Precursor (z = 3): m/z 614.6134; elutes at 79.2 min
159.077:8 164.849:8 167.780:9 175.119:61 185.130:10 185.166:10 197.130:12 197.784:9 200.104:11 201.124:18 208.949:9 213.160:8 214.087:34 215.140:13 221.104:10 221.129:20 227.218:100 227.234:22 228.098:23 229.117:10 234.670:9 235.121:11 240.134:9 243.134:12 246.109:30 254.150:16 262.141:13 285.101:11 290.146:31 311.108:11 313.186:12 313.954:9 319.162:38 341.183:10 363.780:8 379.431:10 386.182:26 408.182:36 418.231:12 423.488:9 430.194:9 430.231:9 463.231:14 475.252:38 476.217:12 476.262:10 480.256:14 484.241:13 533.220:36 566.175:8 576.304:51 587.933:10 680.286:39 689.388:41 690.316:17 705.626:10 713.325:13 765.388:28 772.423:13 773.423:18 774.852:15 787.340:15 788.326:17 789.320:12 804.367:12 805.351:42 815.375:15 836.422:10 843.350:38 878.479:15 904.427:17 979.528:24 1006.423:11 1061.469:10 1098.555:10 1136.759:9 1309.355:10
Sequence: TFHM(+15.99)FYYM(+15.99)LTGVGDK
Est. probability: 99%
Modified residues: oxidation on M4 and oxidation on M8 | Elemental formula: C85H120N18O24S2 | Calculated mass: 1840.8164 Da | Precursor error: +1.1 ppm | Share of listed intensity explained: 28% | Backbone bonds with an ion: 11 of 14 | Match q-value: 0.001 | Protein match: Myosin-9 isoform X1 (myh9b, A0AC58J082) | Position in protein: 278-292 | Organism: Danio rerio | Observed mass: 1840.818 Da | Order taken from the database: T1-H3, D14-K15
Identified fragments:
221.129 a2
262.141 y2
319.162 y3
386.182 b3
418.231 y4
475.252 y5
533.220 b4
576.304 y6
680.286 b5
689.388 y7
772.423 y8-CH4SO
836.422 y8
843.350 b6
1006.423 b7
1098.555 y10-CH4SO

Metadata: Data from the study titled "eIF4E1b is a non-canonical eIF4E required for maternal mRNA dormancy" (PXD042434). organism=Danio rerio. The digestion used trypsin. Fragmentation used: HCD.